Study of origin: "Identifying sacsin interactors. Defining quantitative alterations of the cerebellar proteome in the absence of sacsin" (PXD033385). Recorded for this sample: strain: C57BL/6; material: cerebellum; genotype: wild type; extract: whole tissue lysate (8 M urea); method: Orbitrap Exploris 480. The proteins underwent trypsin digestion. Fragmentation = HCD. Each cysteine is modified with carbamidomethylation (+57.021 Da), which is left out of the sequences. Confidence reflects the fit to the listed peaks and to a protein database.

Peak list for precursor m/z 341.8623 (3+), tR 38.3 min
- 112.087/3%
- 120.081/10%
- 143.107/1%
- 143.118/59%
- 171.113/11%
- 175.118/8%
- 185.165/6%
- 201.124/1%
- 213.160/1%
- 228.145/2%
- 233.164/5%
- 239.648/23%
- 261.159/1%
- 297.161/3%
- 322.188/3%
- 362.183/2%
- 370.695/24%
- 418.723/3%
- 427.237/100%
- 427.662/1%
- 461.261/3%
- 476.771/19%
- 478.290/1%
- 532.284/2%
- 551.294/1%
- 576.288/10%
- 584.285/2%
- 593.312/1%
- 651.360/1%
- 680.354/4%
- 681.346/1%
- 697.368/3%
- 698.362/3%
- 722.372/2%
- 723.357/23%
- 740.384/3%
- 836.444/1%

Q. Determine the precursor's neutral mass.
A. It comes to 1022.565 Da, via (m/z − 1.00728) × 3.

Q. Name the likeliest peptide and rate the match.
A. AVIFDRFR 99%

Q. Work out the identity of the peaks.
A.
m/z 175.118: y1
m/z 322.188: y2
m/z 478.290: y3
m/z 239.648: y3^2
m/z 593.312: y4
m/z 297.161: y4^2
m/z 740.384: y5
m/z 370.695: y5^2
m/z 427.237: y6^2
m/z 476.771: y7^2
m/z 171.113: b2
m/z 461.261: y3-NH3
m/z 576.288: y4-NH3
m/z 722.372: y5-H2O
m/z 723.357: y5-NH3
m/z 362.183: y5-NH3^2
m/z 836.444: y6-NH3
m/z 418.723: y6-NH3^2
m/z 143.118: a2
m/z 185.165: VI-CO internal
m/z 213.160: VI internal
m/z 233.164: IF-CO internal
m/z 261.159: IF internal
m/z 532.284: IFDR internal
m/z 112.087: immonium R-NH3
m/z 120.081: immonium F

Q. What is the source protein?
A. Prohibitin 1 (PHB1, P35232, Homo sapiens), residues 36 to 43 (not unique: other genes encoding it, 1).

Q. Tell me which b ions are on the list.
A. b2.